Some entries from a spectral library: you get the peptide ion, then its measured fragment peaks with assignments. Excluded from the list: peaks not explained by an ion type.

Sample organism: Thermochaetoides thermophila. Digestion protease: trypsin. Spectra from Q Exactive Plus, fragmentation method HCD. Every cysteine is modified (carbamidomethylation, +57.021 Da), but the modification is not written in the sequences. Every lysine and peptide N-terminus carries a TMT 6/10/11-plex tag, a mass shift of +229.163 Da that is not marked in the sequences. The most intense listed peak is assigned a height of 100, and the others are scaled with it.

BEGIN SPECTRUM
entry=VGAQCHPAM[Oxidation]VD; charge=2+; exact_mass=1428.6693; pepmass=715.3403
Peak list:
1037.443 / 5% "y10-CH4SO";
882.443 / 100% "b6";
854.448 / 50% "a6";
745.384 / 67% "b5";
717.389 / 17% "a5";
683.341 / 70% "precursor-CH4SO++";
648.821 / 11% "b10++";
599.287 / 49% "b9++";
585.354 / 25% "b4";
548.237 / 29% "y5";
525.770 / 66% "b8++";
490.252 / 14% "b7++";
484.238 / 28% "y5-CH4SO";
457.296 / 6% "b3";
441.725 / 53% "b6++";
415.198 / 14% "int(PAM[Oxidation]V)";
380.147 / 10% "y3";
329.238 / 8% "b1";
316.131 / 34% "int(PAM[Oxidation])";
301.243 / 6% "a1";
230.169 / 14% "tag ion";
169.096 / 8% "int(PA)";
110.071 / 17% "imm. H"
END SPECTRUM
Match confidence: secure, 99%

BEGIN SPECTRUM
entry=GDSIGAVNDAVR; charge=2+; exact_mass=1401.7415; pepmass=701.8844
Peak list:
1228.633 / 20% "b11";
1129.566 / 28% "b10";
1058.529 / 90% "b9";
1001.536 / 66% "y10";
943.503 / 13% "b8";
914.502 / 13% "y9";
829.460 / 36% "b7";
730.392 / 66% "b6";
693.370 / 29% "precursor-NH3++";
692.867 / 22% "precursor-H2O++";
659.355 / 25% "b5";
602.334 / 29% "b4";
574.338 / 15% "a4";
489.250 / 24% "b3";
402.217 / 55% "b2";
345.223 / 100% "y3";
342.176 / 35% "int(GAVN)";
230.170 / 85% "tag ion";
175.118 / 56% "y1";
158.092 / 10% "y1-NH3"
END SPECTRUM
Match confidence: probable, 90%

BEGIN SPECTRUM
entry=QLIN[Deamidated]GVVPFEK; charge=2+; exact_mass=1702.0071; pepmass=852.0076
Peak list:
1345.789 / 7% "y10";
1327.747 / 3% "b10";
1232.710 / 7% "y9";
1119.624 / 16% "y8";
1004.597 / 33% "y7";
954.580 / 42% "b7";
947.578 / 4% "y6";
855.512 / 39% "b6";
848.507 / 22% "y5";
843.005 / 4% "precursor-H2O++";
827.519 / 12% "a6";
756.444 / 18% "b5";
749.438 / 100% "y4";
699.423 / 45% "b4";
652.386 / 3% "y3";
584.396 / 17% "b3";
556.401 / 3% "a3";
505.317 / 12% "y2";
471.312 / 30% "b2";
443.316 / 6% "a2";
376.275 / 30% "y1";
358.228 / 33% "b1";
330.233 / 9% "a1";
230.170 / 42% "tag ion";
197.128 / 4% "int(VP)";
169.133 / 4% "int(VP-CO)";
120.080 / 3% "imm. F"
END SPECTRUM
Match confidence: secure, 99%

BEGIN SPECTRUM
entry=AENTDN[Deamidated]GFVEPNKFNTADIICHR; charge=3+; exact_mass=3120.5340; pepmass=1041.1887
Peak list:
1308.587 / 31% "b10 13C";
1307.591 / 21% "b10";
1290.127 / 44% "y20++ 13C";
1289.627 / 21% "y20++";
1246.602 / 13% "y10";
1182.092 / 50% "y18++ 13C";
1181.594 / 23% "y18++";
1124.080 / 47% "y17++";
1099.529 / 14% "y9";
1079.482 / 14% "b8";
1035.511 / 12% "precursor-NH3+++";
985.488 / 34% "y8";
932.415 / 17% "b7";
907.977 / 46% "y13++";
884.440 / 14% "y7";
875.392 / 91% "b6";
802.430 / 53% "y11++";
760.365 / 54% "b5";
698.375 / 100% "y5";
585.292 / 13% "y4";
472.208 / 13% "y3";
455.180 / 12% "y3-NH3";
430.248 / 45% "b2";
402.254 / 15% "a2";
312.177 / 17% "y2";
301.206 / 30% "b1";
273.211 / 14% "a1";
230.169 / 81% "tag ion";
175.119 / 65% "y1"
END SPECTRUM
Match confidence: probable, 85%

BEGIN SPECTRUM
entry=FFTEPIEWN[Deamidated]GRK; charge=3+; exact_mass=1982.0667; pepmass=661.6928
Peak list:
1394.680 / 18% "b9";
1229.683 / 8% "y8";
1093.576 / 23% "b7";
964.533 / 10% "b6";
803.924 / 12% "y11++";
754.396 / 48% "b4";
730.388 / 8% "y10++";
726.399 / 8% "a4";
704.424 / 9% "y4";
687.397 / 11% "y4-NH3";
625.352 / 12% "b3";
615.344 / 19% "y8++";
589.400 / 10% "y3";
445.755 / 25% "y5++";
377.238 / 12% "b1";
376.275 / 40% "y1";
352.715 / 25% "y4++";
295.202 / 100% "y3++";
230.170 / 46% "tag ion";
159.091 / 11% "imm. W";
120.081 / 10% "imm. F"
END SPECTRUM
Match confidence: secure, 99%

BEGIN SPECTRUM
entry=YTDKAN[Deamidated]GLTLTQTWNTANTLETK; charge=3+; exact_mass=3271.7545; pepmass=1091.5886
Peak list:
1507.795 / 6% "y11";
1406.744 / 12% "y10";
1389.718 / 3% "y10-NH3";
1220.666 / 24% "y9";
1203.639 / 4% "y9-NH3";
1161.610 / 4% "b17-NH3++";
1152.627 / 22% "b6";
1134.597 / 8% "b16++";
1125.589 / 6% "b16-H2O++";
1106.624 / 20% "y8";
1085.916 / 32% "precursor-NH3+++";
1084.072 / 16% "b15++";
1075.567 / 4% "b15-NH3++";
1037.601 / 8% "b5";
1027.054 / 6% "b14++";
1018.048 / 5% "b14-H2O++";
1005.575 / 26% "y7";
966.566 / 4% "b4";
934.532 / 40% "y6";
934.011 / 24% "b13++";
925.008 / 24% "b13-H2O++";
917.513 / 5% "y6-NH3";
883.488 / 29% "b12++";
874.484 / 13% "b12-H2O++";
820.497 / 18% "y5";
819.459 / 20% "b11++";
810.454 / 11% "b11-H2O++";
768.935 / 17% "b10++";
759.933 / 5% "b10-H2O++";
719.449 / 19% "y4";
712.394 / 13% "b9++";
703.391 / 7% "b9-H2O++";
661.871 / 4% "b8++";
609.306 / 18% "b3";
606.365 / 22% "y3";
576.817 / 100% "b6++";
519.303 / 6% "b5++";
477.322 / 21% "y2";
393.231 / 4% "b1";
376.275 / 12% "y1";
230.169 / 15% "tag ion"
END SPECTRUM
Match confidence: secure, 99%